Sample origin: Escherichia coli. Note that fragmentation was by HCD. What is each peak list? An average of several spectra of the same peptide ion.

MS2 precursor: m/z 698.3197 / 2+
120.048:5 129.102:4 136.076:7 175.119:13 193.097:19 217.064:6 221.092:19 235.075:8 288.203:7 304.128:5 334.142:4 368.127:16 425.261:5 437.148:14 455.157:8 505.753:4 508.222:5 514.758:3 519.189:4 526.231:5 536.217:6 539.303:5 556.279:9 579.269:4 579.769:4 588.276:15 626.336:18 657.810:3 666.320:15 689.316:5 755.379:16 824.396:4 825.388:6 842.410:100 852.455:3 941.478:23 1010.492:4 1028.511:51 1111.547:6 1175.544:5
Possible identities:
  GYM(ox)SVSESNHLR	99%
PTMs: oxidation on M3
Theoretical neutral mass: 1394.6249 Da
Explained intensity: 94%
Order not fixed by the main ion series: G1-Y2
Peaks accounted for: y(7) = 842.41, y(9) = 1028.51, y(8) = 941.48, a(2) = 193.10, b(2) = 221.09, y(5) = 626.34, b(3) = 368.13, y(6) = 755.38, y(10)^2+ = 588.28, precursor-64^2+ = 666.32, b(4)-18 = 437.15, y(1) = 175.12, y(10)-64^2+ = 556.28, M(ox)S internal = 235.08, b(4) = 455.16, imm Y = 136.08, y(2) = 288.20, b(5)-18 = 536.22, y(7)-17 = 825.39, y(10)-64 = 1111.55, M(ox)S-18 internal = 217.06, y(3) = 425.26, precursor-18^2+ = 689.32, b(3)-64 = 304.13, y(4) = 539.30, y(10) = 1175.54, M(ox)SV internal = 334.14, y(9)-18^2+ = 505.75, y(9)-18 = 1010.49, y(7)-18 = 824.40, y(10)-17^2+ = 579.77, y(10)-18^2+ = 579.27, y(9)^2+ = 514.76